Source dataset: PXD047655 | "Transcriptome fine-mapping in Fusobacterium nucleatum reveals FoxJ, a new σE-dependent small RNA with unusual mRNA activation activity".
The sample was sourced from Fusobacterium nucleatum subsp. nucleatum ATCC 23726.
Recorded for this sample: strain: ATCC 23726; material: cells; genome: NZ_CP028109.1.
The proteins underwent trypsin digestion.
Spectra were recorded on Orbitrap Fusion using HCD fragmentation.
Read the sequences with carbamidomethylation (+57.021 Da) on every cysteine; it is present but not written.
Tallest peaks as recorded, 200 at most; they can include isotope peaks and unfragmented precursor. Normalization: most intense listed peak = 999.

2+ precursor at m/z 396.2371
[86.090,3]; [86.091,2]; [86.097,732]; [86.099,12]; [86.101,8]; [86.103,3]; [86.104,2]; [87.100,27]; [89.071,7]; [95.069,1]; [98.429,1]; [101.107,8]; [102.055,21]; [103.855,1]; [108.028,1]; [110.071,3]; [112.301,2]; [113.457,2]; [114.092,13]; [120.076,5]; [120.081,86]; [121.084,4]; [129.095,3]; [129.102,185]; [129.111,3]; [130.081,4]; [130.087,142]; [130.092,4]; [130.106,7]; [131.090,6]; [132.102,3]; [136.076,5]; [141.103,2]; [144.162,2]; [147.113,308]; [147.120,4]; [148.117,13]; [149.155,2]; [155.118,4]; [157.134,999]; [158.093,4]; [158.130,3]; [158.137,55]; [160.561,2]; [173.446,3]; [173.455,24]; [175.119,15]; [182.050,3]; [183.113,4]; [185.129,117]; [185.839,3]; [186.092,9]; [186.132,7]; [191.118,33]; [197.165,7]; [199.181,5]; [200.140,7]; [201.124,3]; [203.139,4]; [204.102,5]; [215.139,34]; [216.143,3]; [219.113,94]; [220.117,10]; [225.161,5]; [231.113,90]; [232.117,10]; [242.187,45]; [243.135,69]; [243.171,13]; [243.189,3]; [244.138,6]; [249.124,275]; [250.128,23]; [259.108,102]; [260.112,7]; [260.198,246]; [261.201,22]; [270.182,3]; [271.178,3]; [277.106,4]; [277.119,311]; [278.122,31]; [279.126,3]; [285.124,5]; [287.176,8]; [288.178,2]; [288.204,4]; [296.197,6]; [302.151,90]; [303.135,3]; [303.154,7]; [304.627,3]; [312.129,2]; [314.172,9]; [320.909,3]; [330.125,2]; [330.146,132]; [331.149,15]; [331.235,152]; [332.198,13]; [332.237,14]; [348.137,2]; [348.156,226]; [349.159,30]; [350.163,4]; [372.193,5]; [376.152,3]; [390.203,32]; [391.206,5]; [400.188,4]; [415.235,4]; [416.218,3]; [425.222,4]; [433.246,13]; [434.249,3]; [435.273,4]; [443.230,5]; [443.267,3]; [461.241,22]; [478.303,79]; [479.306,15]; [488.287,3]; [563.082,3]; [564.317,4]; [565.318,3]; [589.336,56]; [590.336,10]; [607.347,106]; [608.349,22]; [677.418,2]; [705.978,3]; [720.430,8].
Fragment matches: 86.097 -> immonium L/I; 101.107 -> immonium K; 102.055 -> immonium E; 120.081 -> immonium F; 121.084 -> immonium F iso1; 129.102 -> y1-H2O; 130.087 -> y1-NH3; 131.090 -> y1-NH3 iso1; 147.113 -> y1; 148.117 -> y1 iso1; 157.134 -> a2; 158.137 -> a2 iso1; 185.129 -> b2; 186.132 -> b2 iso1; 191.118 -> internal FA-CO; 215.139 -> internal IE-CO; 216.143 -> internal IE-CO iso1; 219.113 -> internal FA; 220.117 -> internal FA iso1; 242.187 -> y2-H2O; 243.135 -> internal IE; 243.171 -> y2-NH3; 243.189 -> y2-H2O iso1; 244.138 -> internal IE iso1; 249.124 -> internal EF-CO; 250.128 -> internal EF-CO iso1; 259.108 -> internal EF-H2O; 260.112 -> internal EF-H2O iso1; 260.198 -> y2; 261.201 -> y2 iso1; 277.119 -> internal EF; 278.122 -> internal EF iso1; 279.126 -> internal EF iso2; 314.172 -> b3; 330.146 -> internal EFA-H2O; 331.149 -> internal EFA-H2O iso1; 331.235 -> y3; 332.198 -> internal FAL; 332.237 -> y3 iso1; 348.156 -> internal EFA; 349.159 -> internal EFA iso1; 350.163 -> internal EFA iso2; 372.193 -> internal IEF-H2O; 390.203 -> internal IEF; 391.206 -> internal IEF iso1; 433.246 -> a4; 434.249 -> a4 iso1; 443.230 -> b4-H2O; 461.241 -> b4; 478.303 -> y4; 479.306 -> y4 iso1; 589.336 -> y5-H2O; 590.336 -> y5-H2O iso1; 607.347 -> y5; 608.349 -> y5 iso1; 720.430 -> y6
Best match: AIEFALK 0.99
Modifications: none | Monoisotopic mass: 790.4589 Da | Mass error: +1.0 ppm | Matched intensity: 90% | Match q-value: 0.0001 | Species: Fusobacterium nucleatum | Measured neutral mass: 790.460 Da